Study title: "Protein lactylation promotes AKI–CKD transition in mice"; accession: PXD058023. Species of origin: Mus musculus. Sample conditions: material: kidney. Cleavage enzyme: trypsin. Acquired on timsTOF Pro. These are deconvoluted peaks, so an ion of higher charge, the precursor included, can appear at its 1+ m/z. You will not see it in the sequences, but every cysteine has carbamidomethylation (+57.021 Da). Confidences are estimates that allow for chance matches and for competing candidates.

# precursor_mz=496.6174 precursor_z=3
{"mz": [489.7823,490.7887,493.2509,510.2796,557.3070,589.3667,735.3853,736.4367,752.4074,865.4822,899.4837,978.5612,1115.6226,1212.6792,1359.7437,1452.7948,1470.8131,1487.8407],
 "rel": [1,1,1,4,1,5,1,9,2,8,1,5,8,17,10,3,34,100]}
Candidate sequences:
1. KFPHLEFK[hydroxyisobutyryl]SIR - good
Mods: hydroxyisobutyrylation on K8
Monoisotopic mass: 1486.8296 Da
Intensity explained: 82%
Backbone bonds with an ion: 8 of 10
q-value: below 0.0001
Organism: Mus musculus
Precursor neutral mass: 1486.830 Da
Labelled peaks: 1487.8407 precursor; 1212.6792 y9; 1359.7437 y10; 736.4367 y5; 865.4822 y6; 1115.6226 y8; 978.5612 y7; 589.3667 y4; 510.2796 b4; 752.4074 b6; 735.3853 b6-NH3; 493.2509 b4-NH3; 899.4837 b7; 557.3070 b8 2+; 489.7823 y7 2+